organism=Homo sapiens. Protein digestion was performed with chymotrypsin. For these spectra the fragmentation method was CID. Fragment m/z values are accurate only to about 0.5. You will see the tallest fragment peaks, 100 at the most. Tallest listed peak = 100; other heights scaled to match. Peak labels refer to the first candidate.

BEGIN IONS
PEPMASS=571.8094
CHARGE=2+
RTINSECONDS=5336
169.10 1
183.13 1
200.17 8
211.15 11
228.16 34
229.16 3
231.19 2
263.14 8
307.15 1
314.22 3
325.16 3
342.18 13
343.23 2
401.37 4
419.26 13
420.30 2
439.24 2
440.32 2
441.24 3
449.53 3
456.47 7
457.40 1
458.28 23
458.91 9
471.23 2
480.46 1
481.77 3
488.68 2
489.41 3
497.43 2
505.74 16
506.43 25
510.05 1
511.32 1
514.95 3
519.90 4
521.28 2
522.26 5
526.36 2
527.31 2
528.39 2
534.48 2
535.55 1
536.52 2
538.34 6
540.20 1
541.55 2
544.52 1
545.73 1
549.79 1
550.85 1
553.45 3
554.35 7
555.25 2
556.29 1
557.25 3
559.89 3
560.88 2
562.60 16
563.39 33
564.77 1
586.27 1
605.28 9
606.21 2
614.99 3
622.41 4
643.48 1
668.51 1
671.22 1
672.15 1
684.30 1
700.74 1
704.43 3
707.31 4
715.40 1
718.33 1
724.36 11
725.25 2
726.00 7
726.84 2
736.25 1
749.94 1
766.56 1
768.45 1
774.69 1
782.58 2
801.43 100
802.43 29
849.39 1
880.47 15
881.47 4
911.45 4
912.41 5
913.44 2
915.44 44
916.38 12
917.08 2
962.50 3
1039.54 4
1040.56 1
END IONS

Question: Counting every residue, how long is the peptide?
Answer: 9 amino acid residues.

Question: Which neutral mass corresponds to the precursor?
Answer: Applying (m/z − 1.00728) × 2 yields 1141.604 Da.

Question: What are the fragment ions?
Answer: a2 = 200.17, b2-NH3 = 211.15, b2 = 228.16, y2 = 263.14, a3 = 314.22, b3-NH3 = 325.16, b3 = 342.18, y3 = 419.26, y3 13C = 420.30, y7 2+ = 458.28, y8 2+ = 514.95, b5-NH3 = 521.28, b5 = 538.34, precursor-H2O 2+ = 562.60, y4 = 605.28, y4 13C = 606.21, y5 = 704.43, b6-NH3 = 707.31, b6 = 724.36, b6 13C = 725.25, y6 = 801.43, y6 13C = 802.43, b7 = 880.47, b7 13C = 881.47, y7 = 915.44, y7 13C = 916.38

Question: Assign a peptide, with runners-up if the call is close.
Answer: {"NLNPVWRPF": "confident"}